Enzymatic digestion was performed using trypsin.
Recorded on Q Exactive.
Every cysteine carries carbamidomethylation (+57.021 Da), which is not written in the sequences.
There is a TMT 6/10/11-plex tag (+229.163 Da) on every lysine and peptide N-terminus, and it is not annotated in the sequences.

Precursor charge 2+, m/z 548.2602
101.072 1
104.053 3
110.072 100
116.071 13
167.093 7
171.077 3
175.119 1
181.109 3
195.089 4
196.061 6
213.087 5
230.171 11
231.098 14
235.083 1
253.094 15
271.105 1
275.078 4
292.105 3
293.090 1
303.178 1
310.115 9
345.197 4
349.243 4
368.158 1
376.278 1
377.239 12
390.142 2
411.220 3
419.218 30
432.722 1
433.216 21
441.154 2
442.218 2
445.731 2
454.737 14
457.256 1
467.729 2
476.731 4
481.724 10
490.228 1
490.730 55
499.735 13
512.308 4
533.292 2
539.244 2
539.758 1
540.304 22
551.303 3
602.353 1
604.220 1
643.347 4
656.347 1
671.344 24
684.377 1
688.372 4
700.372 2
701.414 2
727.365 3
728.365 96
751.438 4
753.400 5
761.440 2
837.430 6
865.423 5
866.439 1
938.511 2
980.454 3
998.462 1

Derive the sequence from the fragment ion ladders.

The precursor sits at m/z 548.2602 with charge 2+, so the neutral mass is 1094.506 Da.

y series, C-terminal end first, starting from the mass of water plus a proton (19.018):
y1 116.071: +97.053 = P
y2 231.098: +115.027 = D
y3 368.158: +137.060 = H
From: last y ion; to: whole peptide (MH+); difference: 727.36 = residues not identified by this step

b ions, from the N-terminus, starting at a proton (1.007):
b1 377.239: +376.232 = F with the terminal +229.16
b2 540.304: +163.065 = Y
b3 671.344: +131.040 = M
b4 728.365: +57.021 = G
b5 865.423: +137.058 = H
b6 980.454: +115.031 = D
End of the b ladder to MH+ - H2O: 97.05 = P

The peptide assignment is FYMGHDP, for which the calculated mass is 1094.506 Da.

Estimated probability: 99%
Ion assignments: 104.053 (imm M); 110.072 (imm H); 116.071 (y1); 167.093 (int. GH-CO); 195.089 (int. GH); 213.087 (y2-H2O); 230.171 (tag ion); 231.098 (y2); 253.094 (int. HD); 310.115 (int. GHD); 349.243 (a1); 368.158 (y3); 377.239 (b1); 433.216 (b5^2); 441.154 (int. MGHD); 481.724 (b6-H2O^2); 490.730 (b6^2); 512.308 (a2); 540.304 (b2); 643.347 (a3); 671.344 (b3); 700.372 (a4); 728.365 (b4); 837.430 (a5); 865.423 (b5); 980.454 (b6)